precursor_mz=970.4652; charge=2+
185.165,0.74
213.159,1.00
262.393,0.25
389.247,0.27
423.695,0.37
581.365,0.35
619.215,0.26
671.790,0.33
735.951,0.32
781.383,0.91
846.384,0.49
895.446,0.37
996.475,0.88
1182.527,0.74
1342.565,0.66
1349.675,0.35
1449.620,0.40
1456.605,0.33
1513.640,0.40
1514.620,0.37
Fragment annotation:
389.25	y3
781.38	y7
895.45	y8
996.48	y9
1182.53	y11
1342.57	y12
671.79	y12++
1456.61	y13
1513.64	y14
213.16	b2
185.17	a2
Best match: VLLTGNC[Carbamidomethyl]GETNSGTM[Oxidation]TLR
Confidence in the match: firm
Modifications: carbamidomethylation on C7 and oxidation on M15 | Formula: C77H134N24O30S2 | Calculated mass: 1938.9139 Da | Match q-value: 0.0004 | From protein: Galactose binding lectin domain-containing protein (SAMN05444388_1275, A0A1M5WA12) | Protein positions: 345-362 | Order not shown by the fragments: V1-L2, L3-T4, G8-E9, S12-M15, T16-R18

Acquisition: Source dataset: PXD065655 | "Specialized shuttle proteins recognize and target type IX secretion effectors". Species of origin: Flavobacterium johnsoniae. Sample details: strain: CJ1827 (streptomycin-resistant derivative of ATCC 17061); material: cell lysate; medium: Casitone Yeast Extract (CYE); extract: anti-GFP co-immunoprecipitation after DSSO cross-linking. The protein sample was treated with trypsin for digestion. Run on Q Exactive Plus. Peaks come from MaxQuant's processed lists, in which most multiply charged fragments are given as 1+.